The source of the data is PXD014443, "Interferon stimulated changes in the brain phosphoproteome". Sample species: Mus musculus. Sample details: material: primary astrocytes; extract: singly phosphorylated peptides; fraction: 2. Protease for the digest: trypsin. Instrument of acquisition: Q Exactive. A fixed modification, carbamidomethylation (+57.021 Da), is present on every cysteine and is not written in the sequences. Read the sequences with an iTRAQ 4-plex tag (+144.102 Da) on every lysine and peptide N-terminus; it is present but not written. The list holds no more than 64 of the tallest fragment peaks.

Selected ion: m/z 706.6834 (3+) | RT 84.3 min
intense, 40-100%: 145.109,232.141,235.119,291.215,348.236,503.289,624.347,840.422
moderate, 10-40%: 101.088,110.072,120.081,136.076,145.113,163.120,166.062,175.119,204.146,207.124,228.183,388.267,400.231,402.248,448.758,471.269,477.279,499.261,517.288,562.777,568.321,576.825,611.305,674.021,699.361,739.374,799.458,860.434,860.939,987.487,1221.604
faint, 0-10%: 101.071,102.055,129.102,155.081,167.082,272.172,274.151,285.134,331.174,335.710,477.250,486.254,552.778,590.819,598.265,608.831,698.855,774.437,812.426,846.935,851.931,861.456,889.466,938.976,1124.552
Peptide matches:
1. SPS(+79.97)KEPHFTDFEGK, 0.75
2. S(+79.97)PSKEPHFTDFEGK, 0.20
Annotation, assuming the first: 348.236 [y2] | 145.109 [whole tag] | 624.347 [y4] | 840.422 [y6] | 232.141 [b1] | 291.215 [y1] | 235.119 [int. PH] | 110.072 [imm. H] | 517.288 [b7-H3PO4^2+] | 987.487 [y7] | 204.146 [a1] | 477.279 [y3] | 799.458 [b5-H3PO4] | 120.081 [imm. F] | 400.231 [b5-H3PO4^2+] | 1221.604 [y9] | 207.124 [int. PH-CO] | 739.374 [y5] | 674.021 [p-H3PO4^3+] | 562.777 [y8^2+] | 611.305 [y9^2+] | 402.248 [int. KE] | 448.758 [b6-H3PO4^2+] | 335.710 [b4-H3PO4^2+] | 285.134 [int. HF] | 102.055 [imm. E] | 1124.552 [y8] | 598.265 [int. PHFTD] | 590.819 [b8-H3PO4^2+] | 698.855 [b10-H3PO4^2+]